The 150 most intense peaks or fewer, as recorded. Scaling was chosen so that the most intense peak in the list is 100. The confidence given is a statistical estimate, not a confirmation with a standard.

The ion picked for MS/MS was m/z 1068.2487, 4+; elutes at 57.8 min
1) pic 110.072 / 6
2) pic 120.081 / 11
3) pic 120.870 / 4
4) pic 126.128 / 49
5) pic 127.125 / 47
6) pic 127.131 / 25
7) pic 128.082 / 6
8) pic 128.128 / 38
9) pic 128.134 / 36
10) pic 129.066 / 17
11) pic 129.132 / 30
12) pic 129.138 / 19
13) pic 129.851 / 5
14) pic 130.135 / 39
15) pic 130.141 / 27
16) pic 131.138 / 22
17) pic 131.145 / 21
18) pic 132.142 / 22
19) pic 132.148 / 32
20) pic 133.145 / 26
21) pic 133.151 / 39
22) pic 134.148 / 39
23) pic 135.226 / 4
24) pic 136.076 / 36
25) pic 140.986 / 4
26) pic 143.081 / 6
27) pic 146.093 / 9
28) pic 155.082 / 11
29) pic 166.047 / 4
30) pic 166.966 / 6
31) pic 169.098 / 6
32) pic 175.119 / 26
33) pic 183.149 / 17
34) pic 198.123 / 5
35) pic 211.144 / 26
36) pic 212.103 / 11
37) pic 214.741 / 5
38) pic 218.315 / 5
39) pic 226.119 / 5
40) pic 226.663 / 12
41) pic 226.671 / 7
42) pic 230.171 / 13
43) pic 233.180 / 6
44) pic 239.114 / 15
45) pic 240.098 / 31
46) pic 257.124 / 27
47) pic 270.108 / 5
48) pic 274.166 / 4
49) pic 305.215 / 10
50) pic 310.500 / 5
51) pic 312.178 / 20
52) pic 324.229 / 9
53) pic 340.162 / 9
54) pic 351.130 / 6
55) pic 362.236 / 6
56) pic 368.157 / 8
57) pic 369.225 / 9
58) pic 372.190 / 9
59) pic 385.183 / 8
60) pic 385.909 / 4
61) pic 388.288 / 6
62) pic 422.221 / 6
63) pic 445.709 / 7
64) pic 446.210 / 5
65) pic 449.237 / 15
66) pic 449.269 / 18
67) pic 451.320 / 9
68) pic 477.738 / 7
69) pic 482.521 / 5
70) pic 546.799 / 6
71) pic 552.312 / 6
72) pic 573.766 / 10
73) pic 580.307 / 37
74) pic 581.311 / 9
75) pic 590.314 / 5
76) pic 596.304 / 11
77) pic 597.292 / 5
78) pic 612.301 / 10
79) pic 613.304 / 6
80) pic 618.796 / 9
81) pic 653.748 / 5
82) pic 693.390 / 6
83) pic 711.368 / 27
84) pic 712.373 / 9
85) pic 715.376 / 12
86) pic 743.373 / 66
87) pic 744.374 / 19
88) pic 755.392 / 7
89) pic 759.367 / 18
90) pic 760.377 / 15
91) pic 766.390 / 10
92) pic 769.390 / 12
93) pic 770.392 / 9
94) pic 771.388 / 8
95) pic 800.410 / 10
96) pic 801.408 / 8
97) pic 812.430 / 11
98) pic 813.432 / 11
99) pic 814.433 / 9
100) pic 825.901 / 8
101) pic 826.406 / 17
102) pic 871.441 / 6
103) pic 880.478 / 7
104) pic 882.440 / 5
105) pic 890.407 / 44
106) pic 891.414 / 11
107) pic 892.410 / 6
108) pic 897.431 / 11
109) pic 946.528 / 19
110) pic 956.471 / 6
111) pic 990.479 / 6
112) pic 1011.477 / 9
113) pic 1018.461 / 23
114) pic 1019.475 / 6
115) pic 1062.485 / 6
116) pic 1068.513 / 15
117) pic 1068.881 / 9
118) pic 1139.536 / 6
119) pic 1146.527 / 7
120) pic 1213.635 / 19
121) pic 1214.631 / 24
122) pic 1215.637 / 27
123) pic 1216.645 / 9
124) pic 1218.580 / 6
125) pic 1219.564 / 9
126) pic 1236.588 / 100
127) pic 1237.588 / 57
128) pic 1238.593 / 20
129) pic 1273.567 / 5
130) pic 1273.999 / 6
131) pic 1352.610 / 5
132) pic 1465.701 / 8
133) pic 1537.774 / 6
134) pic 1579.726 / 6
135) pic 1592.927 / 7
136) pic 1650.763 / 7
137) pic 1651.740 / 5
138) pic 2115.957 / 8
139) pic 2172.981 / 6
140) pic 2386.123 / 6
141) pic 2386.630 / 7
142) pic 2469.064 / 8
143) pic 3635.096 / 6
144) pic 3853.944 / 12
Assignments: y1 175.119, y2 312.178, y3 449.237, y4 612.301, y5 711.368, y7 897.431, y8 1011.477, y9 1139.536, y10 1236.588, y10²⁺ 618.796, y13 1579.726, y14 1650.763, b1 362.236, b2 449.269, b3 580.307, b4 743.373, b5 890.407, b6 1018.461, b7 1146.527, y10-H2O 1218.580, y10-NH3 1219.564, b5-CH4SO 826.406, a3 552.312, a4 715.376, internal-AA 143.081, internal-PL-CO 183.149, internal-QP-CO 198.123, internal-PL 211.144, internal-QP 226.119, internal-QQ 257.124, internal-PLL 324.229, internal-PQN 340.162, internal-QQQ 385.183, immonium H 110.072, immonium F 120.081, immonium Y 136.076, cleaved tag 305.215, reporter ion 126.128, reporter ion 127.125, reporter ion 127.131, reporter ion 128.128, reporter ion 128.134, reporter ion 129.132, reporter ion 129.138, reporter ion 130.135, reporter ion 130.141, reporter ion 131.138, reporter ion 131.145, reporter ion 132.142, reporter ion 132.148, reporter ion 133.145, reporter ion 133.151, reporter ion 134.148, b3 13C 581.311, y4 13C 613.304, y5 13C 712.373, b4 13C 744.374, b5 13C 891.414, b5 13C2 892.410, y10 13C 1237.588, y10 13C2 1238.593
Leading candidate: (+304.21)-GSMYM(+15.99)QQQQPLLSTQDFNMAADIDPQNADVYHHR
Match confidence: 95%
Could also be: none close
Chemical formula: C176[13C]7H278N50[15N]2O60S3
Monoisotopic mass: 4268.9639 Da
Precursor mass error: +0.4 ppm
Explained intensity: 65%
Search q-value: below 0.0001
Precursor neutral mass: 4268.966 Da
Residues the ladder does not order: Q8-A20, D22-D24, A28-D29

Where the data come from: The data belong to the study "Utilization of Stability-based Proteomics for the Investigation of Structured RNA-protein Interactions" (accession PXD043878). Sample: Homo sapiens. Sample conditions: strain: LNCaP; material: nuclear lysate. Protease used: trypsin. Acquisition details: instrument Orbitrap Exploris 480, fragmentation HCD.